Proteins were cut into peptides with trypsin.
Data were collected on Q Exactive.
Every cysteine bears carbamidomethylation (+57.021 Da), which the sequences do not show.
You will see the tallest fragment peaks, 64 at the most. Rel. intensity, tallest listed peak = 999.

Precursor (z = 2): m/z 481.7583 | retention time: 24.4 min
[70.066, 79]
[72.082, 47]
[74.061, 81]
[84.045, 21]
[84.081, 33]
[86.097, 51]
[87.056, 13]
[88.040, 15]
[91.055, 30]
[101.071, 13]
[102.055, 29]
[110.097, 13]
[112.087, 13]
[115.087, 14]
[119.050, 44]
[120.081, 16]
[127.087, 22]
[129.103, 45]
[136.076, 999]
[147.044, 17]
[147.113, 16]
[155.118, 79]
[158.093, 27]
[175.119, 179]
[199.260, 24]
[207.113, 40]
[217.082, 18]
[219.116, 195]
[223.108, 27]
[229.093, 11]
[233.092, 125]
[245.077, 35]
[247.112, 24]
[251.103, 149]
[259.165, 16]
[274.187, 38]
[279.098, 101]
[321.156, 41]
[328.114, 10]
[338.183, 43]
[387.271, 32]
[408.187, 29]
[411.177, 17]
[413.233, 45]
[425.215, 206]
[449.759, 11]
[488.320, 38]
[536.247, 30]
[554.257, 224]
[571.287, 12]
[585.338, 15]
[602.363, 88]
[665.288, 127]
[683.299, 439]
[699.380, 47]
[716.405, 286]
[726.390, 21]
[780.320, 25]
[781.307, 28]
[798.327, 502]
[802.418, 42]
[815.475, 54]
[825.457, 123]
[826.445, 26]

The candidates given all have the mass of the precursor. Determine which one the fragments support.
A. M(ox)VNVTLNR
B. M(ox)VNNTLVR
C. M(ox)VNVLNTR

Best fit: B
Matched b and y ions: 5 for A, 8 for B and 5 for C.

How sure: 99%
Peak labels:
72.082: immonium V
74.061: immonium T
86.097: immonium L/I
87.056: immonium N
112.087: immonium R-NH3
158.093: y1-NH3
175.119: y1
219.116: a2
247.112: b2
274.187: y2
387.271: y3
449.759: precursor-CH4SO²⁺
488.320: y4
585.338: y5-NH3
602.363: y5
699.380: y6-NH3
716.405: y6
815.475: y7
Likely also present: YDEESYR (2+, m/z 481.20): b2 279.098, y2 338.183, y3 425.215, y4 554.257, y5 683.299, y6 798.327